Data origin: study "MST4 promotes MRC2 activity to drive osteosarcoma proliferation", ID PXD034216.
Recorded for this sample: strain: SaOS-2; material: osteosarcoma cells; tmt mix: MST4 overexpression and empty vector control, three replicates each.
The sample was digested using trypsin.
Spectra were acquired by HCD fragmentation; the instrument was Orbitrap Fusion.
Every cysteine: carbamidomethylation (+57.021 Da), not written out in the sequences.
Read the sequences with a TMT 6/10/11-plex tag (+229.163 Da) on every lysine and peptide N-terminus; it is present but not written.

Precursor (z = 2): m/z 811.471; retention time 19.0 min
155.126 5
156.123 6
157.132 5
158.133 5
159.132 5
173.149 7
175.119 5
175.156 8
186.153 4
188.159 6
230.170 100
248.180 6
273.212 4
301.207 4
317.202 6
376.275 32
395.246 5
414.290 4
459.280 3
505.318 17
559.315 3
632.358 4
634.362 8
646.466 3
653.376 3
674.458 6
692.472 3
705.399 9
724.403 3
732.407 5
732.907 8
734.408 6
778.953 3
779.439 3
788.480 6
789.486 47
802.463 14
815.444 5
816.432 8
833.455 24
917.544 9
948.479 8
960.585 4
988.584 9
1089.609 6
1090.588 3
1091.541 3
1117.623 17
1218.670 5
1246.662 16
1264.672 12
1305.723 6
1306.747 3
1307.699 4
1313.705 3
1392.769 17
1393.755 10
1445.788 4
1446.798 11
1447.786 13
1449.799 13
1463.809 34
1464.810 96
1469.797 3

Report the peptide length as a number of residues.
8 residues.

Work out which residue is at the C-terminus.
Lysine, symbol K.

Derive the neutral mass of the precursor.
From (m/z − 1.00728) × 2 we get 1620.927 Da.

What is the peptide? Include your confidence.
1. SKDQAEEK (prob. 99%)

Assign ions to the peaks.
230.170 -> whole tag, 789.486 -> b3, 376.275 -> y1, 833.455 -> y5, 1117.623 -> b6, 505.318 -> y2, 1246.662 -> b7, 802.463 -> prec-18^2, 705.399 -> y4, 917.544 -> b4, 988.584 -> b5, 634.362 -> y3, 816.432 -> y5-17, 948.479 -> y6, 674.458 -> b2, 317.202 -> b1, 1305.723 -> y7, 1218.670 -> a7, 815.444 -> y5-18, 960.585 -> a5, 559.315 -> b6^2, 653.376 -> y7^2, 646.466 -> a2, 459.280 -> b4^2

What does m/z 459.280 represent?
m/z: 459.280 | Ion: b4^2 | Description: the first 4 residues (SKDQ), charge 2+

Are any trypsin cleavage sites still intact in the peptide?
The count is 1, after K2.